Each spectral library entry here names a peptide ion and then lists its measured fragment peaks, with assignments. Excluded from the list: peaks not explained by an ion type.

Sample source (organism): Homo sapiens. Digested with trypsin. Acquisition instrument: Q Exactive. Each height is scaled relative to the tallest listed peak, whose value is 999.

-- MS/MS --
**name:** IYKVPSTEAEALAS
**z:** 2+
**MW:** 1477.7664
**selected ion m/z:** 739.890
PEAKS
249.160,56 a2
277.154,37 b2
405.251,36 b3
415.182,48 PSTE internal
459.750,58 b8++
495.269,113 b9++
504.319,210 b4
559.790,169 b10++
595.307,72 b11++
615.262,142 PSTEAE internal
918.493,156 b8
961.528,82 a9
975.468,42 y10
989.531,238 b9
1118.571,311 b10
1171.595,127 b11-H2O
1189.612,999 b11
1202.623,70 y12
1302.690,57 b12
Reliability: confident